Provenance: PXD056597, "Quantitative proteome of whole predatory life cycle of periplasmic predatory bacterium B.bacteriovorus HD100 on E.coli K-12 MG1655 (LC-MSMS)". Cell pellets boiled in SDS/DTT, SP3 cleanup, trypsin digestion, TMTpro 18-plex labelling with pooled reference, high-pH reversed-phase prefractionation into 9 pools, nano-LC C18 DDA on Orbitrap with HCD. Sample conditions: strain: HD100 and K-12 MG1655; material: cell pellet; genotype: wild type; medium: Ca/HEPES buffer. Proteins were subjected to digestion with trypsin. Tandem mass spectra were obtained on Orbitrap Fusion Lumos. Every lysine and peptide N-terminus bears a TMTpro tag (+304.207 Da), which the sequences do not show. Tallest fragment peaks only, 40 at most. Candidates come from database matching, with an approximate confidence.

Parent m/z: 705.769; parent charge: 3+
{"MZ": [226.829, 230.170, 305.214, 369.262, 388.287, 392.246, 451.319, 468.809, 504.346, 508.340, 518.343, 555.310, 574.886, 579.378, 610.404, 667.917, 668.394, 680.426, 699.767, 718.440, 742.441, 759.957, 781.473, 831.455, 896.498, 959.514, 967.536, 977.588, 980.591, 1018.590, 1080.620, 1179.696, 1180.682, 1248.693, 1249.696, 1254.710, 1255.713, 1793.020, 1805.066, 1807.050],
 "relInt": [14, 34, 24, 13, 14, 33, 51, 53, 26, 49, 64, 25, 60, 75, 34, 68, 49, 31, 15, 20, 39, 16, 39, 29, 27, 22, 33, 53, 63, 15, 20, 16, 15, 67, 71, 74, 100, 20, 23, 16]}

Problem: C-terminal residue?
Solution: K, that is, lysine.

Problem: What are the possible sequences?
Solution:
  KAQVLADTTAGK 99%

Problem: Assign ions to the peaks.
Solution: whole tag 305.214 | b1++ 369.262 | y1 451.319 | b3++ 468.809 | y2 508.340 | b4++ 518.343 | b5++ 574.886 | y3 579.378 | b6++ 610.404 | b7++ 667.917 | y4 680.426 | prec-H2O+++ 699.767 | b8++ 718.440 | b9-H2O++ 759.957 | y5 781.473 | y6 896.498 | y7 967.536 | y8 1080.620 | y9 1179.696

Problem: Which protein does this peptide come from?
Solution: Transketolase-like pyrimidine-binding domain-containing protein (Bd3475, Q6MHR5), residues 536 to 547.

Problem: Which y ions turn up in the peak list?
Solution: y1, y2, y3, y4, y5, y6, y7, y8 and y9.

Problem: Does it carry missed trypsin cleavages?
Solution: 1 left uncut: after K1.

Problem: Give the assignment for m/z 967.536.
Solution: The ion observed at m/z 967.536 is y7. It represents the last 7 residues (ADTTAGK), charge 1+.